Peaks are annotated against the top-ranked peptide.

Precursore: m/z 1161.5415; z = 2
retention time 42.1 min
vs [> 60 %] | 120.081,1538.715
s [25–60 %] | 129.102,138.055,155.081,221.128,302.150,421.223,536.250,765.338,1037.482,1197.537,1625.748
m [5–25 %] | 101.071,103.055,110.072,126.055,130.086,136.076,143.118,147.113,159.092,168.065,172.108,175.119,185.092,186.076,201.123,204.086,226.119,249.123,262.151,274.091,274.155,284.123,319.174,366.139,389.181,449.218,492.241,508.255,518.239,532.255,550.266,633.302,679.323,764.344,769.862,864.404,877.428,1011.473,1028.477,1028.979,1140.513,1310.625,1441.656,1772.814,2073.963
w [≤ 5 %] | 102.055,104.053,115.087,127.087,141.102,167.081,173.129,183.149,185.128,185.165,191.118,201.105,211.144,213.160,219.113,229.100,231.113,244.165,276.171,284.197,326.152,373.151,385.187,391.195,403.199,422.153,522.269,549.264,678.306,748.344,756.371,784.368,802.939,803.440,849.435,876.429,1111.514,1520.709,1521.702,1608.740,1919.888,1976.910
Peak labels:
ion	m/z
Imm-E	102.055
Imm-M	104.053
Imm-F	120.081
internal PG-CO	127.087
internal PG	155.081
internal SP-H2O	167.081
internal SP	185.092
internal PM-CO	201.105
a(2)	221.128
internal PM	229.100
b(2)-H2O	231.113
b(2)	249.123
y(3)-NH3	302.150
y(3)	319.174
b(4)-H2O	385.187
b(4)	403.199
internal FPGF	449.218
a(5)	522.269
b(5)-H2O	532.255
internal PGFFS	536.250
y(5)	549.264
b(5)	550.266
internal PGFFSP	633.302
y(6)	678.306
b(6)-H2O	679.323
a(7)	756.371
y(7)	765.338
y(14)²⁺	769.862
b(7)	784.368
y(8)	864.404
y(9)	1011.473
y(19)-H2O²⁺	1028.477
y(19)-NH3²⁺	1028.979
y(19)²⁺	1037.482
y(10)	1140.513
y(11)	1197.537
y(12)	1310.625
y(13)	1441.656
y(14)-H2O	1520.709
y(14)-NH3	1521.702
y(14)	1538.715
y(15)	1625.748
y(16)	1772.814
y(17)	1919.888
y(18)	1976.910
y(19)	2073.963
Match: TFPGFFSPMLGEFVSETESRG
Assignment confidence: 0.99
Molecular formula: C106H152N24O33S; Calculated mass: 2321.0674 Da; Precursor error: +0.4 ppm; Explained intensity: 63%; Species: Homo sapiens; Neutral mass: 2321.068 Da; Residues the ladder does not order: T1-F2, T17-E18, S19-G21

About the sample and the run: Taxon: Homo sapiens. Sample conditions: material: blood plasma; clinical group: obesity; extract: undepleted plasma digest. Frag. method: HCD.